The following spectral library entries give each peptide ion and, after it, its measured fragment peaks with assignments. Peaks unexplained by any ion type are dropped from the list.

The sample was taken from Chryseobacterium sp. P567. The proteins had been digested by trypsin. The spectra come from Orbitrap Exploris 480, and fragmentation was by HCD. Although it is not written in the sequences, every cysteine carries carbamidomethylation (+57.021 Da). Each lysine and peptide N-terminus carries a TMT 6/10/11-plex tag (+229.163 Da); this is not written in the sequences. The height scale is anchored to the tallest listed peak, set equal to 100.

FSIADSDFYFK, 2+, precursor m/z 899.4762
120.081 7 <immonium F>,
136.076 7 <immonium Y>,
173.128 2 <int SI-CO>,
201.123 1 <int SI>,
230.170 100 <tag ion>,
311.139 1 <int FY>,
349.244 19 <a1>,
350.135 1 <int SDF>,
376.276 43 <y1>,
377.239 34 <b1>,
389.130 2 <int ADSD>,
436.276 8 <a2>,
446.260 4 <b2-H2O>,
464.271 44 <b2>,
523.344 37 <y2>,
549.359 15 <a3>,
559.346 5 <b3-H2O>,
577.354 27 <b3>,
620.393 2 <a4>,
648.391 20 <b4>,
686.407 21 <y3>,
763.418 55 <b5>,
833.474 43 <y4>,
850.449 6 <b6>,
890.471 13 <p-H2O^2>,
930.484 1 <y5-H2O>,
947.466 3 <b7-H2O>,
948.501 8 <y5>,
965.477 53 <b7>,
1035.534 41 <y6>,
1084.550 6 <a8>,
1112.545 23 <b8>,
1132.556 1 <y7-H2O>,
1150.560 16 <y7>,
1221.598 26 <y8>,
1247.615 8 <a9>,
1275.608 20 <b9>,
1334.681 10 <y9>,
1403.691 1 <y10-H2O>,
1421.713 22 <y10>
Estimated probability: 99%

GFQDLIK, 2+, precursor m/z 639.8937
120.081 5 <immonium F>,
230.170 68 <tag ion>,
244.093 2 <int QD>,
259.197 6 <a1>,
276.133 1 <int FQ>,
287.191 18 <b1>,
359.249 1 <y1-NH3>,
376.275 64 <y1>,
391.161 2 <int FQD>,
406.265 14 <a2>,
434.260 18 <b2>,
489.359 24 <y2>,
534.323 7 <a3>,
562.318 16 <b3>,
602.443 55 <y3>,
630.890 7 <p-H2O^2>,
631.383 12 <p-NH3^2>,
660.317 1 <b4-NH3>,
677.345 100 <b4>,
700.442 1 <y4-NH3>,
717.469 19 <y4>,
762.432 5 <a5>,
790.428 46 <b5>,
827.515 2 <y5-H2O>,
828.501 4 <y5-NH3>,
845.528 12 <y5>,
875.518 7 <a6>,
903.511 36 <b6>,
992.596 10 <y6>
Estimated probability: 99%

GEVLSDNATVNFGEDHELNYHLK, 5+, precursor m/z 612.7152
110.071 30 <immonium H>,
120.081 11 <immonium F>,
136.076 11 <immonium Y>,
158.092 4 <int NA-CO>,
173.092 3 <int AT>,
173.128 27 <int LS-CO>,
175.071 3 <int SD-CO>,
183.113 3 <int LS-H2O>,
185.056 3 <int SD-H2O>,
186.087 4 <int NA>,
201.123 8 <int LS>,
203.067 8 <int SD>,
214.119 6 <int VN>,
230.077 8 <int DN>,
230.170 8 <tag ion>,
234.124 11 <int NF-CO>,
262.119 5 <int NF>,
267.109 2 <int HE>,
287.191 2 <b1>,
299.098 3 <int SDN-H2O>,
313.713 11 <y3^2>,
315.166 5 <int TVN>,
317.109 7 <int SDN>,
376.276 34 <y1>,
382.135 3 <int EDH>,
388.147 2 <int SDNA>,
388.239 5 <a2>,
395.245 3 <y4^2>,
416.234 46 <b2>,
452.266 2 <y5^2>,
487.308 18 <a3>,
489.360 38 <y2>,
508.808 4 <y6^2>,
515.302 100 <b3>,
528.605 5 <y11^3>,
573.330 5 <y7^2>,
577.628 7 <y12^3>,
600.391 6 <a4>,
615.642 8 <y13^3>,
626.419 19 <y3>,
628.386 46 <b4>,
641.859 16 <y8^2>,
648.667 4 <y14^3>,
682.350 3 <y15^3>,
697.408 5 <b5-H2O>,
699.371 9 <y9^2>,
715.418 13 <b5>,
763.893 4 <y10^2>,
783.401 3 <y11-H2O^2>,
783.897 6 <y11-NH3^2>,
789.481 9 <y4>,
792.404 33 <y11^2>,
830.444 25 <b6>,
856.934 2 <y12-H2O^2>,
857.431 3 <y12-NH3^2>,
865.938 18 <y12^2>,
903.524 12 <y5>,
913.952 2 <y13-H2O^2>,
914.448 9 <y13-NH3^2>,
922.959 25 <y13^2>,
944.487 6 <b7>,
963.987 3 <y14-NH3^2>,
972.496 5 <y14^2>,
1016.609 11 <y6>,
1023.016 3 <y15^2>,
1145.651 6 <y7>
Estimated probability: 99%

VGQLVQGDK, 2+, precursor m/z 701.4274
230.170 100 <tag ion>,
299.172 5 <int GQL>,
301.243 25 <a1>,
329.238 29 <b1>,
376.275 67 <y1>,
386.259 12 <b2>,
486.326 7 <a3>,
491.304 6 <y2>,
514.319 33 <b3>,
548.324 22 <y3>,
599.407 13 <a4>,
627.403 28 <b4>,
658.372 4 <y4-H2O>,
659.358 6 <y4-NH3>,
676.383 33 <y4>,
692.424 5 <p-H2O^2>,
692.916 17 <p-NH3^2>,
698.480 7 <a5>,
726.470 26 <b5>,
775.451 26 <y5>,
854.530 18 <b6>,
888.529 14 <y6>,
911.554 3 <b7>,
999.575 5 <y7-NH3>,
1009.551 3 <b8-NH3>,
1026.578 33 <b8>,
1073.616 35 <y8>
Estimated probability: 99%

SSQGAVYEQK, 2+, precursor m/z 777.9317
230.170 100 <tag ion>,
376.275 32 <y1>,
504.333 37 <y2>,
633.381 14 <y3>,
660.350 29 <b5>,
759.415 23 <b6>,
768.919 14 <p-H2O^2>,
769.416 29 <p-NH3^2>,
796.437 30 <y4>,
922.477 17 <b7>,
1023.563 15 <y7>,
1051.527 14 <b8>
Estimated probability: 99%